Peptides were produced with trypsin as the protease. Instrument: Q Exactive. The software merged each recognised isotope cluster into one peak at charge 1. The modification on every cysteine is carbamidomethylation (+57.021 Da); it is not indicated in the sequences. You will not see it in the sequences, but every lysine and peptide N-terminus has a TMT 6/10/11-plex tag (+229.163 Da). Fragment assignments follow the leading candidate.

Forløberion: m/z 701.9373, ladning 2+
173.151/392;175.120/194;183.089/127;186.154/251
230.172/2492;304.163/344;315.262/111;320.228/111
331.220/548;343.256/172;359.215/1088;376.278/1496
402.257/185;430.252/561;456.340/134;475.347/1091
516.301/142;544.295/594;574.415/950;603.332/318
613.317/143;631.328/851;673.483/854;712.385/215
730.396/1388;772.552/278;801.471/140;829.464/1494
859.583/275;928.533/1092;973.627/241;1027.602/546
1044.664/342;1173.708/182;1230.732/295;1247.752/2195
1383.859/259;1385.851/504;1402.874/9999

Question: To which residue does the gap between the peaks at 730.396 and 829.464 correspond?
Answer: It works out to 99.068, which fits valine (V) (residue mass 99.068).

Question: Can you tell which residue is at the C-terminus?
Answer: Lysine (K).

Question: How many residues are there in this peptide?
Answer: It has 9 residues.

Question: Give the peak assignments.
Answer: {"376.28": "y1 +K", "475.35": "y2 +V", "574.42": "y3 +V", "673.48": "y4 +V", "772.55": "y5 +V", "859.58": "y6 +S", "973.63": "y7 +N", "1044.66": "y8 +A", "359.22": "b1 +E", "430.25": "b2 +A", "544.30": "b3 +N", "631.33": "b4 +S", "730.40": "b5 +V", "829.46": "b6 +V", "928.53": "b7 +V", "1027.60": "b8 +V", "613.32": "b4-H2O", "712.39": "b5-H2O", "331.22": "a1", "402.26": "a2", "516.30": "a3", "603.33": "a4", "801.47": "a6", "1402.87": "precursor", "230.17": "intact tag"}

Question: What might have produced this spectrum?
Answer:
- EANSVVVVK | secure

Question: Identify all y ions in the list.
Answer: y1, y2, y3, y4, y5, y6, y7 and y8.

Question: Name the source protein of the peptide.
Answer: ABC transporter substrate-binding protein (H16_A1399, Q0KBT6), residues 173 to 181.